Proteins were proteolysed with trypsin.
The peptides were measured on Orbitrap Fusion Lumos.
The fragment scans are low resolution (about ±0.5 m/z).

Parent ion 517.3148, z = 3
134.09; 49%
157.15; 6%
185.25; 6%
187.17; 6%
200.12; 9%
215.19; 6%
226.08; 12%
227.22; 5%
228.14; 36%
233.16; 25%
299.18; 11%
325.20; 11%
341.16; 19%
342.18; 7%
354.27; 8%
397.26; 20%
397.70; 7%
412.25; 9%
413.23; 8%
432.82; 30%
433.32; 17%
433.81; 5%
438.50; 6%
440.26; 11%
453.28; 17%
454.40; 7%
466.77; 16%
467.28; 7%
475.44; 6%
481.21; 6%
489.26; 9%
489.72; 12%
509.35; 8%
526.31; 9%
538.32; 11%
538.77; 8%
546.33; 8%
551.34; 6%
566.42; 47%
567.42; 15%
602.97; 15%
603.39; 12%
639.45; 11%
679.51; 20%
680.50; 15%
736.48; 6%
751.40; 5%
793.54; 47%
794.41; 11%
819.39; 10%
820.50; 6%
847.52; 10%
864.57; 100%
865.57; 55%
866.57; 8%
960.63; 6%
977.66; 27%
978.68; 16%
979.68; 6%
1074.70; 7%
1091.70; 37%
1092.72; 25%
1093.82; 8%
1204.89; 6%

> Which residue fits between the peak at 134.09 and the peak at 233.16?
That is a gap of 99.07, so it matches valine (V) (residue mass 99.07).

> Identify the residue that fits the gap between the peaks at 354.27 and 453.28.
Between the peaks lies a gap of 99.01, matching valine (V), for which the residue mass is 99.07.

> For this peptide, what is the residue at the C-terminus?
Aspartate, written D.

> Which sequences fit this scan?
KPQVIINAINLLVD, very strong, 99%

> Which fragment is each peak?
134.09 (y1); 233.16 (y2); 226.08 (b2); 354.27 (b3); 453.28 (b4); 566.42 (b5); 679.51 (b6); 793.54 (b7); 397.26 (b7++); 864.57 (b8); 432.82 (b8++); 977.66 (b9); 489.72 (b9++); 1091.70 (b10); 546.33 (b10++); 1204.89 (b11); 602.97 (b11++); 215.19 (y2-H2O); 847.52 (b8-NH3); 960.63 (b9-NH3); 1074.70 (b10-NH3); 567.42 (b5 13C); 794.41 (b7 13C); 865.57 (b8 13C); 978.68 (b9 13C); 1092.72 (b10 13C)

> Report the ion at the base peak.
m/z 864.57 = b8; the first 8 residues (KPQVIINA), charge 1+.

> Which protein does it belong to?
Small ribosomal subunit protein uS7c (rps7, P48267), residues 155 to 168.

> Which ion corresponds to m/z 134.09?
m/z 134.09 is y1: the last residue (D), charge 1+.

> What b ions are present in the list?
b2, b3, b4, b5, b6, b7, b8, b9, b10 and b11.